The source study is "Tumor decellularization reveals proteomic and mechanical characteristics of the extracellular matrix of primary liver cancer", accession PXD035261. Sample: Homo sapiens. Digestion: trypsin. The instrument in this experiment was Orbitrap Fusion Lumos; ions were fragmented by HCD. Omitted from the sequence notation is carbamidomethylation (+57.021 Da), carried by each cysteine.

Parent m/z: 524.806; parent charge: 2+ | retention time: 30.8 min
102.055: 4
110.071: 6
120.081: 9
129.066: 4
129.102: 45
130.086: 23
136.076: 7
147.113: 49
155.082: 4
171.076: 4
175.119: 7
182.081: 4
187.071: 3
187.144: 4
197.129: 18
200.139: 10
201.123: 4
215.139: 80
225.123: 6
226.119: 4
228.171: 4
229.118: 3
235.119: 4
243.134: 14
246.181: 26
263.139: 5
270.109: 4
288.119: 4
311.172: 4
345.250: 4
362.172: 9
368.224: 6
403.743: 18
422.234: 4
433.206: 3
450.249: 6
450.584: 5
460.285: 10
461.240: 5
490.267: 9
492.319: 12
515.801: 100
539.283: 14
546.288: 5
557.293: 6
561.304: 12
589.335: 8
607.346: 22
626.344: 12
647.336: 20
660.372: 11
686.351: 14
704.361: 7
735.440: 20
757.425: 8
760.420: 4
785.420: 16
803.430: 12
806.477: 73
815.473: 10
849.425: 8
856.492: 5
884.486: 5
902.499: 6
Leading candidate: EIAKDFVVK
Estimated confidence: 0.99
Molecular formula: C49H81N11O14
Theoretical neutral mass: 1047.5964 Da
Intensity explained: 76%
Cleavages seen: 8 of 8
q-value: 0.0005
Source protein: Collagen alpha-1(VI) chain (COL6A1, P12109)
Location: 632-640
Species: Homo sapiens
Observed mass: 1047.597 Da
Ion assignments: [(102.06, "a1"), (120.08, "Imm-F"), (129.10, "y1-H2O"), (130.09, "y1-NH3"), (147.11, "y1"), (200.14, "int AK"), (215.14, "a2"), (225.12, "b2-H2O"), (228.17, "y2-H2O"), (243.13, "b2"), (246.18, "y2"), (345.25, "y3"), (362.17, "int DFV"), (368.22, "y6^2"), (403.74, "y7^2"), (460.29, "y8^2"), (461.24, "int DFVV"), (490.27, "int KDFV"), (492.32, "y4"), (515.80, "prec-H2O^2"), (539.28, "b5-H2O"), (557.29, "b5"), (589.34, "y5-H2O"), (607.35, "y5"), (686.35, "b6-H2O"), (704.36, "b6"), (735.44, "y6"), (785.42, "b7-H2O"), (803.43, "b7"), (806.48, "y7"), (884.49, "b8-H2O"), (902.50, "b8")]